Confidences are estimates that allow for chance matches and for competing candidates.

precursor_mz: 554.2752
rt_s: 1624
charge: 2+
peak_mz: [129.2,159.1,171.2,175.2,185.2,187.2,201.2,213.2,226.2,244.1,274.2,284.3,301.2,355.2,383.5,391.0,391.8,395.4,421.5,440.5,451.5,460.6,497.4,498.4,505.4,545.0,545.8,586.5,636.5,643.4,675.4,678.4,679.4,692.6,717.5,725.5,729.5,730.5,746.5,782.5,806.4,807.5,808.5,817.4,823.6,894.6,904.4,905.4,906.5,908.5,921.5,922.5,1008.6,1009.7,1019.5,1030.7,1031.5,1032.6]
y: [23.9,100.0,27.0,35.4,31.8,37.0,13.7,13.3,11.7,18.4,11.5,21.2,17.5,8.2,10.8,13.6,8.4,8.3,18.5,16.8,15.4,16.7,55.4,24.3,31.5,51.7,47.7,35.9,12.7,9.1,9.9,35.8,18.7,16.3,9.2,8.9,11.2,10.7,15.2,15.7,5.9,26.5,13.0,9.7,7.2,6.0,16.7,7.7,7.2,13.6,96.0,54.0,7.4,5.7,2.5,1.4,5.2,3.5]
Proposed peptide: SVNEEQFVR
Confidence: 99%
Elemental formula: C47H74N14O17 | Monoisotopic mass: 1106.5356 Da | Error: +0.2 ppm | Intensity explained: 48% | Bonds covered: 5 of 8 | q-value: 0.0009 | Measured neutral mass: 1106.536 Da | Order not fixed by the main ion series: S1-V2, E5-F7
Ions assigned: 175.2: y_1, 274.2: y_2, 678.4: y_5, 807.5: y_6, 921.5: y_7, 187.2: b_2, 301.2: b_3, 395.4: y_6-H2O(2+), 904.4: y_7-NH3, 284.3: b_3-NH3, 817.4: b_7-NH3, 159.1: a_2, 806.4: a_7, 545.0: p-H2O(2+), 679.4: y_5 isotope, 808.5: y_6 isotope, 905.4: y_7-NH3 isotope, 922.5: y_7 isotope

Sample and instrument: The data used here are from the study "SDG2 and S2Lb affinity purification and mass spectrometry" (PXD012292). Species of origin: Arabidopsis thaliana. Affinity purification-mass spectrometry was used to identify proteins interacting with the Arabidopsis histone H3K4 methyltransferase SDG2 and the COMPASS-like subunit S2Lb. Immunoprecipitates from myc-SDG2 and S2Lb-GFP expressing seedlings were compared with wild-type seedling controls across biological replicates. Sample details: material: seedlings; time: 10 days old. Proteolysis was carried out with trypsin. Data acquired on Orbitrap Fusion. Expect fragment mass errors of up to 0.5 m/z.